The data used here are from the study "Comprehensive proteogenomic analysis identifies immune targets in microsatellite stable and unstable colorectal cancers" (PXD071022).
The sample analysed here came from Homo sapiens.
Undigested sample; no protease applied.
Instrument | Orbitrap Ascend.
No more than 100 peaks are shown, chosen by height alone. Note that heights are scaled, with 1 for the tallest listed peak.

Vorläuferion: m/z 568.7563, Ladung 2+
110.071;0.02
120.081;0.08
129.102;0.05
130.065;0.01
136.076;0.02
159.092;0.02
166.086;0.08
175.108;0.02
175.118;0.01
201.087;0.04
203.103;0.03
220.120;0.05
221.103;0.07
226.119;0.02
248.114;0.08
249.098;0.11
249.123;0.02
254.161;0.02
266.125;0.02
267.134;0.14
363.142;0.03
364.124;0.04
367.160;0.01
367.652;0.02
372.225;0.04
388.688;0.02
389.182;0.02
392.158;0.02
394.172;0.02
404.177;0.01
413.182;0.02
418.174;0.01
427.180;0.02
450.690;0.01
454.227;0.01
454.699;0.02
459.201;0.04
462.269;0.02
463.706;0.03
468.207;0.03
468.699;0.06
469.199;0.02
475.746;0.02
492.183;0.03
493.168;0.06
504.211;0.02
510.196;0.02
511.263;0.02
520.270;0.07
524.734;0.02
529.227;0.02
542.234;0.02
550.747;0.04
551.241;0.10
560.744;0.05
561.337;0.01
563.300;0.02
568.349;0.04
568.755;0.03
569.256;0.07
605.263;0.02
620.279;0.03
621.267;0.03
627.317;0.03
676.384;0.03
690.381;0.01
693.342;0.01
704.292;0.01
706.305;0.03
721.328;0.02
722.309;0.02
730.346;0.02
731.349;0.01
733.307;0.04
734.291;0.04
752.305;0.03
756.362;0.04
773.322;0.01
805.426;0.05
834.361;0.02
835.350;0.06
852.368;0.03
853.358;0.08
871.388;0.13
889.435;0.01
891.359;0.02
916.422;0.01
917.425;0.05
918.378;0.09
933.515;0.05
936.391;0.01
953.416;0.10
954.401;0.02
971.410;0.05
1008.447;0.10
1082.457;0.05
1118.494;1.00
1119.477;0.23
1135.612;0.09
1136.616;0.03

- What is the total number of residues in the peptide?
  Length: 9 residues.

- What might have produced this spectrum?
  * QHDEKMTTF (confidence 99%)

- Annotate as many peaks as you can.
  110.071: immonium H | 120.081: immonium F | 166.086: y1 | 248.114: b2-18 | 249.098: b2-17 | 249.123: y2-18 | 266.125: b2 | 267.134: y2 | 363.142: b3-18 | 364.124: b3-17 | 427.180: b7-17^2+ | 492.183: b4-18 | 493.168: b4-17 | 504.211: DEKM internal | 510.196: b4 | 568.755: parent^2+ | 620.279: b5-18 | 621.267: b5-17 | 627.317: y5 | 752.305: b6-17 | 756.362: y6 | 852.368: b7-18 | 853.358: b7-17 | 871.388: y7 | 953.416: b8-18 | 954.401: b8-17 | 1008.447: y8
Apparently also in the isolation window: TTKELGTVMR/2 at m/z 568.31, with 175.118: y1 | 203.103: b2 | 563.300: y5 | 676.384: y6 | 805.426: y7 | 933.515: y8